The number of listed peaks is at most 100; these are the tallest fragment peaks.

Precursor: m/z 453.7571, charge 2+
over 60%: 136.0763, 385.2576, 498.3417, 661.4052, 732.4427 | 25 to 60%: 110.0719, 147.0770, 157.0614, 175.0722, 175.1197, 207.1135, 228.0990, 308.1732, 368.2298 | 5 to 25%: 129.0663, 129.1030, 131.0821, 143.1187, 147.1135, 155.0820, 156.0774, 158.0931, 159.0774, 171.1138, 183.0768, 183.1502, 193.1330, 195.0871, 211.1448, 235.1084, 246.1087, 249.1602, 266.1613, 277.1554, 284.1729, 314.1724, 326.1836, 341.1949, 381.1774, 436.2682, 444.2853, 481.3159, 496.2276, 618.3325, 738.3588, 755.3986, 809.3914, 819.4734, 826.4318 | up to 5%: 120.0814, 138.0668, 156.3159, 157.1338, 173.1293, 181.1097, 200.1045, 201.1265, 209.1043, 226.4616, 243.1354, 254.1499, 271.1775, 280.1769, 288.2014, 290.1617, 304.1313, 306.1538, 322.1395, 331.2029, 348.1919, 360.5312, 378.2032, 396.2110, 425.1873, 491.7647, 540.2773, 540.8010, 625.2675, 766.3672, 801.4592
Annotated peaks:
y1 +R 175.1197
y2 +L 288.2014
y3 +P 385.2576
y4 +L 498.3417
y5 +Y 661.4052
y5^2 331.2029
y6 +A 732.4427
y7 +S 819.4734
b2 +SS 175.0722
b3 +A 246.1087
y1-NH3 158.0931
y2-NH3 271.1775
y3-NH3 368.2298
y4-NH3 481.3159
y7-H2O 801.4592
b2-H2O 157.0614
b3-H2O 228.0990
a2 147.0770
int SA-CO 131.0821
int SA 159.0774
int LP-CO 183.1502
int AY-CO 207.1135
int LP 211.1448
int AY 235.1084
int YL-CO 249.1602
int YL 277.1554
int SAY-H2O 304.1313
int SAY 322.1395
int AYL 348.1919
immonium Y 136.0763
Peptide candidates: {"SSAYLPLR": "99%"}
Modified residues: none
Chemical formula: C41H67N11O12
Monoisotopic mass: 905.4971 Da
Precursor error: +2.8 ppm
Share of listed intensity explained: 68%
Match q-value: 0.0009
Residues whose order the peaks leave open: none

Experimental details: Digestion: trypsin. Fragmentation technique: HCD.